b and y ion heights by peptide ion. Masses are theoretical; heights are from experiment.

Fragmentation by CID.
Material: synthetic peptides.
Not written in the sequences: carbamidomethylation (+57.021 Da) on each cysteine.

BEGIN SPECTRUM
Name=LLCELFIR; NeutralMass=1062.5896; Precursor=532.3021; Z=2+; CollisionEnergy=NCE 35
m/z	Abundance (%)	label
175.119	3.00	y1
227.175	18.01	b2
288.203	9.00	y2
387.206	15.00	b3
419.218	60.99	y6++
435.271	24.00	y3
475.760	11.00	y7++
516.249	7.00	b4
548.355	13.00	y4
629.333	12.00	b5
677.398	26.00	y5
776.401	8.00	b6
837.429	100.00	y6
889.485	7.00	b7
950.513	3.00	y7
END SPECTRUM

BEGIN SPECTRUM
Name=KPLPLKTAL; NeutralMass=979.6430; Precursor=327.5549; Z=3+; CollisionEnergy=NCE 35
m/z	Abundance (%)	label
132.102	6.00	y1
218.650	4.00	b4++
226.155	39.99	b2
275.192	7.00	b5++
304.187	4.00	y3
321.713	17.00	y6++
339.239	16.00	b3
378.255	100.00	y7++
389.763	1.00	b7++
425.281	93.99	b8++
426.781	1.00	y8++
432.282	34.01	y4
436.292	16.00	b4
545.366	9.00	y5
549.376	2.00	b5
642.419	1.00	y6
END SPECTRUM

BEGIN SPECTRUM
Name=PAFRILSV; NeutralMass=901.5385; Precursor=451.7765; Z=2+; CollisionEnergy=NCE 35
m/z	Abundance (%)	label
169.097	21.00	b2
205.118	50.98	y2
236.637	2.00	b4++
293.179	10.00	b5++
316.166	3.00	b3
318.202	5.00	y3
349.721	72.02	b6++
367.732	2.00	y6++
393.237	100.00	b7++
403.250	3.00	y7++
431.286	4.00	y4
472.267	11.00	b4
585.351	18.99	b5
587.388	9.00	y5
698.435	100.00	b6
734.456	77.98	y6
785.467	31.01	b7
805.493	28.00	y7
END SPECTRUM

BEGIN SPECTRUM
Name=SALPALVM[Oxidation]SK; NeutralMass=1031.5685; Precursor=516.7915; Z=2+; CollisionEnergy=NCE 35
m/z	Abundance (%)	label
159.076	3.00	b2
272.160	28.00	b3
369.213	2.00	b4
381.180	91.99	y3
437.757	45.00	y8++
440.250	2.00	b5
473.276	1.00	y9++
480.249	8.00	y4
553.334	6.00	b6
593.333	3.00	y5
652.403	3.00	b7
664.370	3.00	y6
761.423	100.00	y7
799.438	1.00	b8
874.507	3.00	y8
886.470	2.00	b9
END SPECTRUM

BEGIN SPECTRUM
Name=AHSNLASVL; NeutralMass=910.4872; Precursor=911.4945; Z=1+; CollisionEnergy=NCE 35
m/z	Abundance (%)	label
410.178	3.00	b4
523.262	10.00	b5
594.299	18.99	b6
616.366	2.00	y6
681.331	14.00	b7
703.398	2.00	y7
780.400	100.00	b8
END SPECTRUM

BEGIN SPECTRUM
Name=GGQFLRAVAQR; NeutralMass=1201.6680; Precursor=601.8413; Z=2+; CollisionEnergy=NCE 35
m/z	Abundance (%)	label
175.119	8.83	y1
243.109	11.77	b3
303.178	5.88	y2
350.714	5.88	y6++
374.215	32.35	y3
390.177	8.83	b4
407.256	8.83	y7++
415.238	2.94	b8++
450.756	5.88	b9++
473.283	23.54	y4
480.791	14.71	y8++
503.261	11.77	b5
514.785	11.77	b10++
544.320	100.00	y5
573.331	26.46	y10++
659.362	23.54	b6
700.421	8.83	y6
730.399	14.71	b7
813.505	8.83	y7
829.468	55.86	b8
900.505	44.12	b9
1028.564	79.39	b10
END SPECTRUM

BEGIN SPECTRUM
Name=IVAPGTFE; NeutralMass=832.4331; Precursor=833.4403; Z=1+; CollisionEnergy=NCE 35
m/z	Abundance (%)	label
539.319	2.00	b6
550.251	100.00	y5
621.288	25.00	y6
686.387	8.00	b7
END SPECTRUM

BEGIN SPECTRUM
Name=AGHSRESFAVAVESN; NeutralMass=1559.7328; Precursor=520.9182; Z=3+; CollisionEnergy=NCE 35
m/z	Abundance (%)	label
220.093	12.00	y2
349.135	11.00	y3
436.704	5.00	b8++
448.204	25.00	y4
472.223	14.00	b9++
509.258	27.00	b5
521.757	2.00	b10++
557.275	32.01	b11++
606.810	58.01	b12++
618.309	1.00	y6
671.331	75.98	b13++
714.847	100.00	b14++
716.844	1.00	y13++
872.401	1.00	b8
943.438	2.00	b9
1042.506	2.00	b10
END SPECTRUM

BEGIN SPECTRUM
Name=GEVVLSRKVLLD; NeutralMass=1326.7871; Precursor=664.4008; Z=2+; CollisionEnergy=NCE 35
m/z	Abundance (%)	label
187.071	3.03	b2
247.129	10.61	y2
286.140	57.57	b3
360.213	9.09	y3
371.216	6.06	b7++
372.242	4.54	y6++
385.208	31.81	b4
415.758	4.54	y7++
435.264	4.54	b8++
459.281	4.54	y4
472.300	16.66	y8++
484.798	45.46	b9++
498.292	24.24	b5
521.835	43.95	y9++
541.340	46.97	b10++
571.369	90.92	y10++
585.324	22.73	b6
587.376	18.18	y5
597.882	43.95	b11++
635.890	36.35	y11++
741.425	25.76	b7
743.477	13.64	y6
830.509	68.16	y7
869.520	46.97	b8
943.594	56.05	y8
968.589	100.00	b9
1042.662	28.78	y9
1081.673	22.73	b10
1141.730	7.57	y10
END SPECTRUM

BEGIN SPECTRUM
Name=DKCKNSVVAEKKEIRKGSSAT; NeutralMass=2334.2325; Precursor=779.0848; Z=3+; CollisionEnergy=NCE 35
m/z	Abundance (%)	label
244.129	3.45	b2
404.160	10.34	b3
410.238	1.72	y8++
532.255	5.17	b4
538.807	8.62	y10++
550.283	5.17	y6
566.277	1.72	b10++
602.854	22.41	y11++
630.324	6.90	b11++
667.375	1.72	y12++
694.372	10.34	b12++
702.894	3.45	y13++
706.384	10.34	y7
733.330	17.23	b6
752.428	13.79	y14++
758.893	24.14	b13++
801.962	6.90	y15++
815.435	8.62	b14++
819.468	15.52	y8
832.398	1.72	b7
845.478	15.52	y16++
893.486	15.52	b15++
902.500	65.49	y17++
931.467	5.17	b8
948.511	25.86	y9
957.533	17.23	b16++
966.547	62.08	y18++
986.044	1.72	b17++
1002.504	5.17	b9
1046.563	100.00	y19++
1076.606	20.69	y10
1108.594	1.72	b20++
1131.546	13.79	b10
1204.701	3.45	y11
1259.641	1.72	b11
1404.781	3.45	y13
END SPECTRUM